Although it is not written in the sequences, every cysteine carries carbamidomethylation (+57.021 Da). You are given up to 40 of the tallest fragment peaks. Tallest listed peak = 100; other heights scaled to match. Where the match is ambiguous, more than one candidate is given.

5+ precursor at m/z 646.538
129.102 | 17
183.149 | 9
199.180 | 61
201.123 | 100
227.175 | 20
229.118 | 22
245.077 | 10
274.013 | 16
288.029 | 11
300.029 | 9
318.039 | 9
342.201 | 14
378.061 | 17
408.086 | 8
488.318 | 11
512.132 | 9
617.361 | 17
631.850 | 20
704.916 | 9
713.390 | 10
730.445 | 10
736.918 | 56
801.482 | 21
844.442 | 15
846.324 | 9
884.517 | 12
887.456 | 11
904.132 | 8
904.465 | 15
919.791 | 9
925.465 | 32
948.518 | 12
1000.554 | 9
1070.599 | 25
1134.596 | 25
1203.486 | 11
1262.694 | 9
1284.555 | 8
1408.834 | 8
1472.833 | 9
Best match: LLDIDETEYHADGGKVPIKWM(ox)ALESILR
Reliability: 90%
Other candidates: nothing close
PTMs: oxidation on M21
Chemical formula: C145H230N36O45S
Calculated monoisotopic mass: 3227.6537 Da
Share of listed intensity explained: 72%
Bond coverage: 12 of 27
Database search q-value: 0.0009
Protein match: Receptor tyrosine-protein kinase erbB-2 (ERBB2, P04626)
Measured neutral mass: 3227.654 Da
Fragment annotation: 199.180 (a2), 201.123 (int. SI), 227.175 (b2), 229.118 (int. LD), 245.077 (int. DE), 342.201 (b3), 488.318 (y4), 617.361 (y5), 631.850 (y10++), 704.916 (y12-CH4SO++), 730.445 (y6), 736.918 (y12++), 801.482 (y7), 884.517 (y8-CH4SO), 925.465 (y24+++), 948.518 (y8), 1000.554 (y18++), 1070.599 (y9-CH4SO), 1134.596 (y9), 1262.694 (y10), 1408.834 (y12-CH4SO), 1472.833 (y12)

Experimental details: Sample species: Homo sapiens. Sample details: material: ErbB2 immunoprecipitate, gel band. Protein cleavage by trypsin. MS2 spectra: HCD, acquired on Orbitrap Fusion.